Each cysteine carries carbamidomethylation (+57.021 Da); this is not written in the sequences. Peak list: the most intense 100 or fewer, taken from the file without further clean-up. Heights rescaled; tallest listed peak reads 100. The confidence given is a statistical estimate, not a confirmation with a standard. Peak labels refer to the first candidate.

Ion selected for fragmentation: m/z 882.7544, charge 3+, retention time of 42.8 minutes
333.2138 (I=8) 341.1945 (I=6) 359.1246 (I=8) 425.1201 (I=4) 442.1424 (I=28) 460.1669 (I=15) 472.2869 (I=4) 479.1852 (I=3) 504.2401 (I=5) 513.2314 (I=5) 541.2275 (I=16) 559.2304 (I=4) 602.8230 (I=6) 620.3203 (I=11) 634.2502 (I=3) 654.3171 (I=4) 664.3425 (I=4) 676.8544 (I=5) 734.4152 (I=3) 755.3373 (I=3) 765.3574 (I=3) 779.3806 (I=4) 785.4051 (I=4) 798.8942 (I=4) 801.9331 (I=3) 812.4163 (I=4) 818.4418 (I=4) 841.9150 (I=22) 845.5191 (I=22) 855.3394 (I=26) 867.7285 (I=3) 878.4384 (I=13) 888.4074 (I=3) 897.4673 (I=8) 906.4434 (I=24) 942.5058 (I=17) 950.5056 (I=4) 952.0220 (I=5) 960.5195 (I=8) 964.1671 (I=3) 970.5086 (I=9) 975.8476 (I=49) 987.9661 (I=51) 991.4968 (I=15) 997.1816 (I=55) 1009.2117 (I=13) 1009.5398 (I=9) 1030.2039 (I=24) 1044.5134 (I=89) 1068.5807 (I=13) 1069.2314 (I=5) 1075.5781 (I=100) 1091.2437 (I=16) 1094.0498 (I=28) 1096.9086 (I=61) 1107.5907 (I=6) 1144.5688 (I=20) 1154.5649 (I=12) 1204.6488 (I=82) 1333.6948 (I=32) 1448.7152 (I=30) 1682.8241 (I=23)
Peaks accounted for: 1044.5134 y17++, 1204.6488 y10, 987.9661 y16++, 1333.6948 y11, 1448.7152 y12, 1094.0498 y18++, 906.4434 y15++, 1682.8241 y14, 841.9150 y14++, 1144.5688 y19++, 942.5058 y8-H2O, 541.2275 b5-H2O, 460.1669 b4, 359.1246 b3, 333.2138 y3, 960.5195 y8, 1107.5907 y9, 602.8230 y10++, 559.2304 b5, 654.3171 b6-H2O
Assignment: DDQTVLYESFDEPFDGRWIVSK
Reliability: secure, 99%
Modified residues: none; Elemental formula: C120H172N28O40; Precursor mass error: +4.8 ppm; Cleavage: one end was not made by the enzyme

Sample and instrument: Material from Arabidopsis thaliana was analysed. Conditions of this sample: material: rosette leaf, StrepTactin affinity eluate. Digestion enzyme: trypsin. Data were collected on Q Exactive.